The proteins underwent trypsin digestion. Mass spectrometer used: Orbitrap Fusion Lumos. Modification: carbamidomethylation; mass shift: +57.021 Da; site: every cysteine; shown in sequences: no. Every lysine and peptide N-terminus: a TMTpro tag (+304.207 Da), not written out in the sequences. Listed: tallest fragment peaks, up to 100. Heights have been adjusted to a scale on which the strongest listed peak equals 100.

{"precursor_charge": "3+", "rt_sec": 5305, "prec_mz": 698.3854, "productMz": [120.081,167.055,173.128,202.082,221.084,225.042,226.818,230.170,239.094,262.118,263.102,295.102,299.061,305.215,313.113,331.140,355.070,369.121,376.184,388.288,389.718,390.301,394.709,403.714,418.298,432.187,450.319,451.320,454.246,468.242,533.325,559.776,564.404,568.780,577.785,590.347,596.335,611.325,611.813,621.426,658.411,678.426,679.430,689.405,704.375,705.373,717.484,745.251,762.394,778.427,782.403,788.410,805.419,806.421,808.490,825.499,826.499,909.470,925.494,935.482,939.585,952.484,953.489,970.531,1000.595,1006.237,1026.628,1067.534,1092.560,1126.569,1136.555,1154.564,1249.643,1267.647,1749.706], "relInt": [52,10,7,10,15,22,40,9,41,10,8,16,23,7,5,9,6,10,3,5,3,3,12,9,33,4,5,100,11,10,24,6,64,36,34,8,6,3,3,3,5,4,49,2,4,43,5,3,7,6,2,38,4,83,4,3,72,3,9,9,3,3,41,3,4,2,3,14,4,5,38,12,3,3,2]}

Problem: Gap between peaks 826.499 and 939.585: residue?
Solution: Peak-to-peak difference 113.086; matches leucine or isoleucine (L/I), residue mass 113.084.

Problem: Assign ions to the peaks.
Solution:
y1 +K: 451.320
y2 +I: 564.404
y3 +D: 679.430
y4 +F: 826.499
y5 +I: 939.585
b1 +I: 418.298
b2 +N(deam): 533.325
b3 +G: 590.347
b4 +D: 705.373
b5 +T: 806.421
b6 +F: 953.489
b7 +N: 1067.534
b8 +S: 1154.564
b9 +I: 1267.647
y4-H2O: 808.490
b5-H2O: 788.410
b6-H2O: 935.482
b8-H2O: 1136.555
b9-H2O: 1249.643
a1: 390.301
a5: 778.427
a6: 925.494
a8: 1126.569
int NS: 202.082
int FN: 262.118
int FD: 263.102
int IFD: 376.184
Imm-F: 120.081
cleaved tag: 305.215

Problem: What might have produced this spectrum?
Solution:
#1 IN(deam)GDTFNSIFDIK - 0.99

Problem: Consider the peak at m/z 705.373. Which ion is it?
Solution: The peak at m/z 705.373 is b4: the first 4 residues (INGD), charge 1+.